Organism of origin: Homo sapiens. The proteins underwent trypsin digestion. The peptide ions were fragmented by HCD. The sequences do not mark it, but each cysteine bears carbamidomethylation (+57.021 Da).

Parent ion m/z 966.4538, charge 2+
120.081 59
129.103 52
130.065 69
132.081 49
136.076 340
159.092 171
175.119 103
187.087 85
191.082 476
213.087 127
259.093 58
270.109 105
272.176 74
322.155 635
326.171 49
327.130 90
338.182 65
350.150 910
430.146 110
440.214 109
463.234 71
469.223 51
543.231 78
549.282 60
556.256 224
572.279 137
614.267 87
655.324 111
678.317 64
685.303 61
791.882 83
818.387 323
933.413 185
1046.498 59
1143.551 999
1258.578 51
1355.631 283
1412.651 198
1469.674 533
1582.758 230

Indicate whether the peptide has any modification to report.
No reportable modification.

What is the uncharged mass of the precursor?
The neutral mass is 1930.893 Da, from (m/z − 1.00728) × 2.

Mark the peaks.
175.119 = y1 +R | 338.182 = y2 +Y | 469.223 = y3 +M | 556.256 = y4 +S | 655.324 = y5 +V | 818.387 = y6 +Y | 933.413 = y7 +D | 1046.498 = y8 +L | 1143.551 = y9 +P | 572.279 = y9++ | 1258.578 = y10 +D | 1355.631 = y11 +P | 678.317 = y11++ | 1412.651 = y12 +G | 1469.674 = y13 +G | 1582.758 = y14 +L | 791.882 = y14++ | 350.150 = b2 +YW | 463.234 = b3 +L | 322.155 = a2 | 213.087 = internal PD | 270.109 = internal GPD | 326.171 = internal DPL | 327.130 = internal GGPD | 136.076 = immonium Y | 159.092 = immonium W

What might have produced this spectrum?
YWLGGPDPLDYVSMYR (very high)